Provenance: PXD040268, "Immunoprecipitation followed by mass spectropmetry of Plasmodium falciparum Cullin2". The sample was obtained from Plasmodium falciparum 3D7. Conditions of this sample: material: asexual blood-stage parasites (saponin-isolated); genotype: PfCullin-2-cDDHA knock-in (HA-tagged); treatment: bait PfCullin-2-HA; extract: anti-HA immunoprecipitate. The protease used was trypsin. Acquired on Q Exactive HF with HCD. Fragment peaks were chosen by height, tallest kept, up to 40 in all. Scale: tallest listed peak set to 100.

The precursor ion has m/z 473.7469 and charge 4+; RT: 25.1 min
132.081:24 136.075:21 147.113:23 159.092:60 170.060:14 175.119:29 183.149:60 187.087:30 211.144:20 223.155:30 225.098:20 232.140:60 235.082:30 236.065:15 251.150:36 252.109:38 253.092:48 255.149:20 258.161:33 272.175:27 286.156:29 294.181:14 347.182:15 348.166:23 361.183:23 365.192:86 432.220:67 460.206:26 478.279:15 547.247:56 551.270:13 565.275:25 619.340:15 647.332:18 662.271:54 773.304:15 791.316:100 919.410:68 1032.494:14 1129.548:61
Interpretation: VWLNHLPIKEDDAEGR
How sure: firm
PTMs: none
Molecular formula: C84H130N24O26
Calculated monoisotopic mass: 1890.9588 Da
Mass error: -0.2 ppm
Explained intensity: 74%
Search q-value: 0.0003
Source protein: Karyopherin beta (PF3D7_0524000, Q8I3M5)
Precursor neutral mass: 1890.958 Da
Residues whose order the peaks leave open: V1-W2, L3-L6
Ions assigned:
132.081 24 n/a
136.075 21 n/a
147.113 23 n/a
159.092 60 immonium W
170.060 14 n/a
175.119 29 y1
183.149 60 int(LP-CO)
187.087 30 n/a
211.144 20 int(LP)
223.155 30 int(HL-CO)
225.098 20 n/a
232.140 60 y2
235.082 30 n/a
236.065 15 n/a
251.150 36 int(HL)
252.109 38 int(NH)
253.092 48 n/a
255.149 20 n/a
258.161 33 a2
272.175 27 n/a
286.156 29 b2
294.181 14 n/a
347.182 15 n/a
348.166 23 n/a
361.183 23 y3
365.192 86 int(LNH)
432.220 67 y4
460.206 26 y8++
478.279 15 b8-H2O++
547.247 56 y5
551.270 13 int(WLNH)
565.275 25 y10++
619.340 15 n/a
647.332 18 n/a
662.271 54 y6
773.304 15 y7-H2O
791.316 100 y7
919.410 68 y8
1032.494 14 y9
1129.548 61 y10